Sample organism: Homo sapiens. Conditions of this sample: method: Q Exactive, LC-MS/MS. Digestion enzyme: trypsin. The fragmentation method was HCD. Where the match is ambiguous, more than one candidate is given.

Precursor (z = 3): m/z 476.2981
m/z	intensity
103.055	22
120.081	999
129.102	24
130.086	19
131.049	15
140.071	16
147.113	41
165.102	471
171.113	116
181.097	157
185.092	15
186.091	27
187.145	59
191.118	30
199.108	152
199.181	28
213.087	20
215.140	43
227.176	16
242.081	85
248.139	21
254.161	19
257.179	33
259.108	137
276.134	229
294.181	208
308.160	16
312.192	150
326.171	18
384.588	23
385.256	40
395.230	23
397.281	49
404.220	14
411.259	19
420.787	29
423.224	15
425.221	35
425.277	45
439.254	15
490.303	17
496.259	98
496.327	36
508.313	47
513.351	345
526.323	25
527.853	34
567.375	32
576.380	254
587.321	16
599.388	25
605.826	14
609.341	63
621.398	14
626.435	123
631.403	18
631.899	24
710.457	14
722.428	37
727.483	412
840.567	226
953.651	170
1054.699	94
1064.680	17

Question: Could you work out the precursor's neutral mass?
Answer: 1425.872 Da, obtained as 3 × (m/z − 1.00728).

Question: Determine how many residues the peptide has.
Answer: Length: 12 residues.

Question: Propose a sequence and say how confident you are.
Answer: FQPTLLTLPRIK
ID confidence: very high

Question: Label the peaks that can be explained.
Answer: 120.081 imm F; 129.102 y1-H2O; 130.086 y1-NH3; 147.113 y1; 171.113 PT-CO internal; 181.097 PT-H2O internal; 187.145 TL-CO internal; 199.108 PT internal; 199.181 LL-CO internal; 215.140 TL internal; 227.176 LL internal; 248.139 a2; 254.161 PR internal; 257.179 y4²⁺; 259.108 b2-NH3; 276.134 b2; 294.181 PTL-H2O internal; 312.192 PTL internal; 384.588 y10³⁺; 420.787 y7²⁺; 425.277 PTLL internal; 496.327 y4-NH3; 513.351 y4; 526.323 PTLLT internal; 527.853 y9²⁺; 567.375 y10-H2O²⁺; 576.380 y10²⁺; 587.321 b5; 626.435 y5; 631.403 y11-H2O²⁺; 631.899 y11-NH3²⁺; 710.457 y6-NH3; 727.483 y6; 840.567 y7; 953.651 y8; 1054.699 y9